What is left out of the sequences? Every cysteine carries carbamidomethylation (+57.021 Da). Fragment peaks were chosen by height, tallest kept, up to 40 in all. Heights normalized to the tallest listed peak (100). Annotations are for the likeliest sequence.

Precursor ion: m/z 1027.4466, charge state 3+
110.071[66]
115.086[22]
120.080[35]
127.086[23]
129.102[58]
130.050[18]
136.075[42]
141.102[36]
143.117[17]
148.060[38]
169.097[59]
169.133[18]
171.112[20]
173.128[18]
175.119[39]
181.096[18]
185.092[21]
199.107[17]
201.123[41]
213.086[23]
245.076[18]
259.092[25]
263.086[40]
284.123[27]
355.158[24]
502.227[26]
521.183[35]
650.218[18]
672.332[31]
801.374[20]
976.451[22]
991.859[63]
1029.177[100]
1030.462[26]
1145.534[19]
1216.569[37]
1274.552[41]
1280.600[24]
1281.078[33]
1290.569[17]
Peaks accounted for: y1 +E (148.060), y2 +D (263.086), y5 +SGN (521.183), y6 +E (650.218), y11 (1274.552), b3 +ADP (284.123), b4 +A (355.158), b5 +F (502.227), b7 +GL (672.332), b8 +E (801.374), b12 (1145.534), b13 +A (1216.569), y1-18 (130.050), y2-18 (245.076), imm(F) (120.080)
Best match: ADPAFGLESSGIAGTTSDEPERIEESGNDE
Probability correct: 0.90
Alternative assignments: none in contention
PTMs: none; Precursor error: -6.4 ppm; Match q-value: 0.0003; Organism: Homo sapiens; Precursor neutral mass: 3079.318 Da

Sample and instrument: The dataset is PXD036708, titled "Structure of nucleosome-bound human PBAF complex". Species sampled: Homo sapiens. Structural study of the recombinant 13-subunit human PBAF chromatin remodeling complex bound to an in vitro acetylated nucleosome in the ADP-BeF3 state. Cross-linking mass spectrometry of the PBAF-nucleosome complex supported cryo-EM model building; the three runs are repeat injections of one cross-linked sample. Recorded for this sample: strain: Expi293F; material: purified recombinant PBAF complex bound to acetylated nucleosome; treatment: DSS cross-linking with ADP-BeF3. Proteolysis: trypsin. Mass spectrometer: Q Exactive. Fragmentation method: HCD.